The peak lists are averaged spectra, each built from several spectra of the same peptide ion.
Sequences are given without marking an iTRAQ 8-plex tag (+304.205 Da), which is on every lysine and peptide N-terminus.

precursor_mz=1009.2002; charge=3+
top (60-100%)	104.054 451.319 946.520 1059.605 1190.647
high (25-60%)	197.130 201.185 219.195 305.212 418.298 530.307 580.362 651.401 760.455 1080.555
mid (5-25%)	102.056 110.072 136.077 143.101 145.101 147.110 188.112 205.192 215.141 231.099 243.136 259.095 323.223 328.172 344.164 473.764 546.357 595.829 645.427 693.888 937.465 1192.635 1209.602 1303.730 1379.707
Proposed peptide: IQVDGELMLTELGLEGDEQAEK - confident
Modifications: only the fixed ones
Monoisotopic mass: 3024.5787 Da
Share of listed intensity explained: 65%
From protein: Protein YiiM (yiiM, P32157)
Location: 26-47
Annotated peaks:
- y1, 451.319
- y2, 580.362
- y3, 651.401
- y7, 1080.555
- y8, 1209.602
- y10, 1379.707
- b1, 418.298
- b2, 546.357
- b3, 645.427
- b4, 760.455
- b6, 946.520
- b7, 1059.605
- b8, 1190.647
- b9, 1303.730
- int LT-H2O, 197.130
- int LT, 215.141
- int TE, 231.099
- int EL, 243.136
- Imm-E, 102.056
- Imm-M, 104.054
- cleaved tag, 305.212

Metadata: The sample comes from Escherichia coli. The data were collected using HCD fragmentation.